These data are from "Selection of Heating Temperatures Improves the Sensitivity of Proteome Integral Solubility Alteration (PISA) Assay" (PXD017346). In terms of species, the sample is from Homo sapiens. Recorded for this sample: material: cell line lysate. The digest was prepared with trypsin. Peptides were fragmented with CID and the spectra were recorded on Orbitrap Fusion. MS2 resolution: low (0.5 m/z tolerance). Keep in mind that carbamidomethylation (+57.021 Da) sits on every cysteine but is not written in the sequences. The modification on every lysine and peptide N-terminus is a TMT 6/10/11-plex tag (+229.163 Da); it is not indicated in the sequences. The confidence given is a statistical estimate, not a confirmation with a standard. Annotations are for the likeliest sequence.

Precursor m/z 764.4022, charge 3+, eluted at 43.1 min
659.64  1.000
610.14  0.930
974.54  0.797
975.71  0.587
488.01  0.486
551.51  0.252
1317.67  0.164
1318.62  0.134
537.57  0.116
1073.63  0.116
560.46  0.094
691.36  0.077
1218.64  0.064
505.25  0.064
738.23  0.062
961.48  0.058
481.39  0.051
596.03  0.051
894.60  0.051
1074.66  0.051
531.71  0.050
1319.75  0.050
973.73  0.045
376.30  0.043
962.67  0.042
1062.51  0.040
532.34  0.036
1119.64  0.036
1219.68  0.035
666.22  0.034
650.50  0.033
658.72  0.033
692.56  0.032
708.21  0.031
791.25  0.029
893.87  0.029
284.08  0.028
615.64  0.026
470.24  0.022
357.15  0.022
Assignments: 376.30 -> y(1); 481.39 -> b(8)++; 488.01 -> y(5)++; 505.25 -> y(2); 531.71 -> b(9)++; 537.57 -> y(6)++; 551.51 -> b(10)-H2O++; 560.46 -> b(10)++; 610.14 -> b(11)++; 615.64 -> y(8)++; 650.50 -> b(12)-H2O++; 659.64 -> b(12)++; 691.36 -> y(3); 791.25 -> b(6); 893.87 -> b(15)++; 961.48 -> b(8); 962.67 -> b(8) iso1; 974.54 -> y(5); 975.71 -> y(5) iso1; 1062.51 -> b(9); 1073.63 -> y(6); 1074.66 -> y(6) iso1; 1119.64 -> b(10); 1218.64 -> b(11); 1219.68 -> b(11) iso1; 1317.67 -> b(12); 1318.62 -> b(12) iso1
Sequence: ESGGACGITGVVPWWEK, very high, 99%
Modifications: only the fixed ones; Molecular formula: C98[13C]8H161N23[15N]2O29S; Theoretical neutral mass: 2290.1822 Da; Share of listed intensity explained: 92%; Precursor neutral mass: 2290.185 Da